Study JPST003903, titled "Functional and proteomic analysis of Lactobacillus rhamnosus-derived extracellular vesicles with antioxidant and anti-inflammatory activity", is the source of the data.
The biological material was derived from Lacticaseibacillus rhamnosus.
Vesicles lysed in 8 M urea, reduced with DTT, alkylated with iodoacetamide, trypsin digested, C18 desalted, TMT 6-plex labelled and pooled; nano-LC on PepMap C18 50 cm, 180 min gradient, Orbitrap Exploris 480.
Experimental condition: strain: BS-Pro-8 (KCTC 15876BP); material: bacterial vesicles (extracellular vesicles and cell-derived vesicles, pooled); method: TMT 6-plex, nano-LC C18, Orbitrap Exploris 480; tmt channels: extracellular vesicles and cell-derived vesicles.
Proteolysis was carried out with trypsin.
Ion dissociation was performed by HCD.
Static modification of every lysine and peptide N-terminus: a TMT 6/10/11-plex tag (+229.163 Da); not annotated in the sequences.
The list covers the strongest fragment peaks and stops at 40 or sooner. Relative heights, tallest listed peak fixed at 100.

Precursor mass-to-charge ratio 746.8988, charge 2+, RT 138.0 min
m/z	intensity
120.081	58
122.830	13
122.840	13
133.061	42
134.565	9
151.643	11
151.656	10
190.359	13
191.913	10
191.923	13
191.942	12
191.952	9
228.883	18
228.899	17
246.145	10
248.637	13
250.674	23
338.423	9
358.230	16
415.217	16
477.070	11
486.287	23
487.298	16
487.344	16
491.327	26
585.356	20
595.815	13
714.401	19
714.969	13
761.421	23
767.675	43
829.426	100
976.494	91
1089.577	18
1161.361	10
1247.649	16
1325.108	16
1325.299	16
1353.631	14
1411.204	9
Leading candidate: QQVEDFITGLN
Certainty: near certain
Not ruled out: none
PTMs: only the fixed ones
Formula: C63[13C]4H106N15[15N]O22
Theoretical neutral mass: 1491.7772 Da
Explained intensity: 49%
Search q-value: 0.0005
Observed mass: 1491.783 Da
Peak assignments:
ion	m/z
immonium F	120.081
y1+	133.061
y2+	246.145
b1+	358.230
b2+	486.287
b3+	585.356
b4+	714.401
b5+	829.426
b6+	976.494
b7+	1089.577
b9+	1247.649